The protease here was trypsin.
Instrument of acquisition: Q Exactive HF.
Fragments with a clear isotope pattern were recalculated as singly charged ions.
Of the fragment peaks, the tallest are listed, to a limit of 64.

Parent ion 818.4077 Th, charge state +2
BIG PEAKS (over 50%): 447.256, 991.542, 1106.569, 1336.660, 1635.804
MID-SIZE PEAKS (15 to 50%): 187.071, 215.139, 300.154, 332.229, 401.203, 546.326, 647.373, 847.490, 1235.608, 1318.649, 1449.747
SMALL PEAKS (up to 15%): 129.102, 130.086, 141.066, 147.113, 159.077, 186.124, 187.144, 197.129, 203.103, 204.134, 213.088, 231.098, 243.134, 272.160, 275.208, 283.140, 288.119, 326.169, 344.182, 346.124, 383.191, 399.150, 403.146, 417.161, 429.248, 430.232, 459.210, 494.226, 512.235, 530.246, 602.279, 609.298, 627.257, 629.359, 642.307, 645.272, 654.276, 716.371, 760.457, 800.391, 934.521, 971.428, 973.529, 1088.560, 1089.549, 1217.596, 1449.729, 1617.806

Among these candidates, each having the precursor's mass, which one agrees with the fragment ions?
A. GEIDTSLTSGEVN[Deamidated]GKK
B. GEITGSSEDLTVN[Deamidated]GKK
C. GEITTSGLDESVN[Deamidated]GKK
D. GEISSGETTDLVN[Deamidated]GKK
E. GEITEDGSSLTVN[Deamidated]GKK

Option E: GEITEDGSSLTVN[Deamidated]GKK. Matches (b and y ions) = 9 for A, 13 for B, 11 for C, 9 for D and 19 for E.

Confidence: near certain
Labelled peaks: 147.113 = y_1 +K, 275.208 = y_2 +K, 332.229 = y_3 +G, 447.256 = y_4 +N[Deamidated], 546.326 = y_5 +V, 647.373 = y_6 +T, 760.457 = y_7 +L, 847.490 = y_8 +S, 934.521 = y_9 +S, 991.542 = y_10 +G, 1106.569 = y_11 +D, 1235.608 = y_12 +E, 1336.660 = y_13 +T, 1449.747 = y_14 +I, 187.071 = b_2 +GE, 300.154 = b_3 +I, 401.203 = b_4 +T, 530.246 = b_5 +E, 645.272 = b_6 +D, 129.102 = y_1-H2O, 130.086 = y_1-NH3, 429.248 = y_4-H2O, 430.232 = y_4-NH3, 629.359 = y_6-H2O, 973.529 = y_10-H2O, 1088.560 = y_11-H2O, 1089.549 = y_11-NH3, 1217.596 = y_12-H2O, 609.298 = y_12-H2O 2+, 1318.649 = y_13-H2O, 716.371 = y_14-H2O 2+, 383.191 = b_4-H2O, 512.235 = b_5-H2O, 627.257 = b_6-H2O, 971.428 = b_10-H2O, 159.077 = a_2, 272.160 = a_3, 1635.804 = p, 186.124 = internal GK, 187.144 = internal IT-CO, 197.129 = internal IT-H2O, 203.103 = internal TE-CO, 213.088 = internal TE-H2O, 215.139 = internal IT, 231.098 = internal TE, 243.134 = internal EI, 326.169 = internal EIT-H2O, 344.182 = internal EIT, 346.124 = internal TED, 403.146 = internal TEDG, 459.210 = internal ITED